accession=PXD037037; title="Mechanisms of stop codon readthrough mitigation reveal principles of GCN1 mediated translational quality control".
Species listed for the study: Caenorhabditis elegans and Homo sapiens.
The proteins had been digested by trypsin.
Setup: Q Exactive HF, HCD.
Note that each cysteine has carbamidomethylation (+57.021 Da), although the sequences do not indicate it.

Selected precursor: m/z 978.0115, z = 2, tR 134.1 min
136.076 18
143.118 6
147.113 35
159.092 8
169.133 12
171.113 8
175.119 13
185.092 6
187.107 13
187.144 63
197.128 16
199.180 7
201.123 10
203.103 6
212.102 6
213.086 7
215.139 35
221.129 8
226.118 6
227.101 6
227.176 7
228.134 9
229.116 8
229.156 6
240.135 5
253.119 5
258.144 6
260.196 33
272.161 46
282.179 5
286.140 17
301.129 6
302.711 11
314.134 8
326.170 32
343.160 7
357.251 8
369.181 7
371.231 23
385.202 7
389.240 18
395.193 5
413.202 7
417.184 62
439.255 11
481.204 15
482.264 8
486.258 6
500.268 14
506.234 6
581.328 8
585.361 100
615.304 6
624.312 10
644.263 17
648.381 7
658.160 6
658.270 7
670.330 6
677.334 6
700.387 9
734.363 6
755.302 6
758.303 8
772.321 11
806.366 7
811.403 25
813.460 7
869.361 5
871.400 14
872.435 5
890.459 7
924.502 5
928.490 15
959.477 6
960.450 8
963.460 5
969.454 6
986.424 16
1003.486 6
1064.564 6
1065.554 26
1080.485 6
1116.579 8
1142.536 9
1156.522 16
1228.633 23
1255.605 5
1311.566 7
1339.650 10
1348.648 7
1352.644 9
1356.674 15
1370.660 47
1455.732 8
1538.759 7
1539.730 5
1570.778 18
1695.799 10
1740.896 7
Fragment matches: y(1)+ 147.113, y(2)+ 260.196, y(3)+ 389.240, y(5)+ 585.361, y(6)+ 700.387, y(7)+ 813.460, y(8)+ 928.490, y(9)+ 1065.554, y(10)+ 1228.633, y(11)+ 1356.674, y(12)+ 1455.732, y(13)+ 1570.778, y(15)+ 1740.896, b(2)+ 215.139, b(3)+ 272.161, b(5)+ 500.268, b(8)+ 890.459, b(10)+ 1142.536, b(12)+ 1370.660, b(13)++ 734.363, b(15)+ 1695.799, y(3)-H2O+ 371.231, y(11)-NH3+ 1339.650, y(11)-NH3++ 670.330, b(2)-H2O+ 197.128, b(5)-H2O+ 482.264, b(6)-H2O+ 581.328, b(8)-H2O+ 872.435, b(12)-H2O+ 1352.644, a(2)+ 187.144, internal LG-CO 143.118, internal LG 171.113, internal DP-CO 185.092, internal ID-CO 201.123, internal DP 213.086, internal VQ 228.134, internal ID 229.116, internal GID 286.140, internal YH 301.129, internal LDP 326.170, internal DVQ 343.160, internal PVEL 439.255, internal HDLD 481.204, imm Y 136.076
Ranked matches:
#1 TLGIDVQYHDLDPVELK (prob. 99%)
Elemental formula: C88H139N21O29; Monoisotopic mass: 1954.0048 Da; Mass error: +1.9 ppm; Intensity explained: 61%; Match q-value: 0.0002